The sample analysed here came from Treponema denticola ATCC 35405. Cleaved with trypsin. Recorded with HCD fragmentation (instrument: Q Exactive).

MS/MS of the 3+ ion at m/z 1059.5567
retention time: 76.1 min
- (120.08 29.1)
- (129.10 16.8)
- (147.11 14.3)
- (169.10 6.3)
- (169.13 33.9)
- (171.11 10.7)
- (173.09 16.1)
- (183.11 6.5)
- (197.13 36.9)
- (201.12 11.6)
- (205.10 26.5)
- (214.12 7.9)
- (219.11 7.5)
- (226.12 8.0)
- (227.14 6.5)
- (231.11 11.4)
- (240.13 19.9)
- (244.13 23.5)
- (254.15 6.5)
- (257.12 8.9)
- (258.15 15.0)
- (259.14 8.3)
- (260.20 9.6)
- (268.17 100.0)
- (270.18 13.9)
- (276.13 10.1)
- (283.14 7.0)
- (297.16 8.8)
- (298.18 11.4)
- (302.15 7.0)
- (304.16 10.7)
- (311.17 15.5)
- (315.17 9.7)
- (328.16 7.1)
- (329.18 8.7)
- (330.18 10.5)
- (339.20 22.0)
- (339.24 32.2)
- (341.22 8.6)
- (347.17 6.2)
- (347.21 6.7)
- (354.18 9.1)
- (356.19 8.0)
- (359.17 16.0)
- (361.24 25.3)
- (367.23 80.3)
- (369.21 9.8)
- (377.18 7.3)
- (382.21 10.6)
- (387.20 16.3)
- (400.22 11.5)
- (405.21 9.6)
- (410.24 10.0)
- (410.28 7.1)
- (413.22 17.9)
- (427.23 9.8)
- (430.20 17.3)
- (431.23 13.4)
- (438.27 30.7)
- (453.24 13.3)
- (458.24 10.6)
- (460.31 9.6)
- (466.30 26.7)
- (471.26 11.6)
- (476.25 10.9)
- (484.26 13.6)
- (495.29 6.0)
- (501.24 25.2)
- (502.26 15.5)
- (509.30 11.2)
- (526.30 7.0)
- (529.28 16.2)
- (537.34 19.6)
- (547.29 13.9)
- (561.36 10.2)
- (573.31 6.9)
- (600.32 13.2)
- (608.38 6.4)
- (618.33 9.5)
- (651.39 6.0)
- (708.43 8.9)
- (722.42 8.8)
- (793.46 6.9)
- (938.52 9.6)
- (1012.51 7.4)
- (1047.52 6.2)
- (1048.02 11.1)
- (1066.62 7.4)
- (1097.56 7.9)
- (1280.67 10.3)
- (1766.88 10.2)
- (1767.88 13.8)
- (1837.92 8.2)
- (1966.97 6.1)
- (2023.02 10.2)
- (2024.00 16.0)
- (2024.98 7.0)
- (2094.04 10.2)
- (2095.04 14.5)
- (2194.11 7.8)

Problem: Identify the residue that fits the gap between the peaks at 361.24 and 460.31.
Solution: Observed 99.07, residue mass 99.07, matched to valine (V).

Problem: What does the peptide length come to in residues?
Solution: Length: 34 residues.

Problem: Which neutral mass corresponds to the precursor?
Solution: With 1.00728 as the proton mass, (m/z − 1.00728) × 3 = 3175.648 Da.

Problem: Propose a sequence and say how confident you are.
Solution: FGVTAAAPVAVVAGGAAGGGAAEEEKTEFTVTLK
Estimated probability: 99%

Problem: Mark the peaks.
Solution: F immonium 120.08 | y1-18 129.10 | y1 147.11 | b2 205.10 | int(AAA) 214.12 | int(TAA-18) 226.12 | int(AAP) 240.13 | int(TAA) 244.13 | int(AGGA) 257.12 | int(GVT) 258.15 | y2 260.20 | int(APV) 268.17 | int(VAV) 270.18 | b3 304.16 | int(AAAP) 311.17 | int(TAAA) 315.17 | int(GVTA) 329.18 | int(AAPV) 339.20 | int(AVVA) 341.22 | y3 361.24 | int(PVAV) 367.23 | b4-18 387.20 | b4 405.21 | y7-18^2+ 410.24 | b5-18 458.24 | y4 460.31 | int(PVAVV) 466.30 | b5 476.25 | b6-18 529.28 | int(PVAVVA) 537.34 | b6 547.29 | y5 561.36 | b7-18 600.32 | b7 618.33 | y6 708.43 | y8 938.52 | y22^2+ 1047.52 | y22^2+ isotope 1048.02 | y9 1066.62 | y17 1766.88 | y17 isotope 1767.88 | y18 1837.92 | y22 2094.04 | y22 isotope 2095.04

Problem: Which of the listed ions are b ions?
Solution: b2, b3, b4, b5, b6 and b7.